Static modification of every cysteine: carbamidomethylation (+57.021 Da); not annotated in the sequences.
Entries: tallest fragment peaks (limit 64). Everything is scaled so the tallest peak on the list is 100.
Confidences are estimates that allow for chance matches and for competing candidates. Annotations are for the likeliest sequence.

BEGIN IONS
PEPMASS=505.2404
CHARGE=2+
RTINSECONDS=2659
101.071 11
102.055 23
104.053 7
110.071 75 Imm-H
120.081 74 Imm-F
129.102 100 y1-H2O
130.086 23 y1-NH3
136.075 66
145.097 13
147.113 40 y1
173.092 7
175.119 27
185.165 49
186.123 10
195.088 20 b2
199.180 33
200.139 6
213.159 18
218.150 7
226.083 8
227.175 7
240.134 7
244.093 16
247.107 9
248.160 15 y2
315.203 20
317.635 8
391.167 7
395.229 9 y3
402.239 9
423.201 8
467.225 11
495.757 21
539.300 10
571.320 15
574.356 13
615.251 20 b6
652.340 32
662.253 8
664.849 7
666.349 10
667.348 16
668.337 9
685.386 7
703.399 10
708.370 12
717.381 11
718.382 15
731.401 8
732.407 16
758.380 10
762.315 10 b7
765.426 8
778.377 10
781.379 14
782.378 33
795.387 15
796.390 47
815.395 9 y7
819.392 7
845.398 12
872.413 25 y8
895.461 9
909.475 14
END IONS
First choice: HGFSADFTK
Confidence: confident, 99%
Other candidates: none found
Calculated mass: 1008.4665 Da | Cleavages seen: 5 of 8 | Measured neutral mass: 1008.466 Da | Stretches of unproven order: F3-D6

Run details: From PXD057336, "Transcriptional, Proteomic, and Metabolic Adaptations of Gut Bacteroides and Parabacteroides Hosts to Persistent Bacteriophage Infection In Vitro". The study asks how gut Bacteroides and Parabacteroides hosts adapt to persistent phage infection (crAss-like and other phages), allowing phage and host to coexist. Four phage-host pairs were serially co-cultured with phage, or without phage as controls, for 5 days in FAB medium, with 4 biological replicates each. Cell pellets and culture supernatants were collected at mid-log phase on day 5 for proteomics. Proteins were proteolysed with trypsin. Fragmentation by HCD; spectra measured on Orbitrap Exploris 480.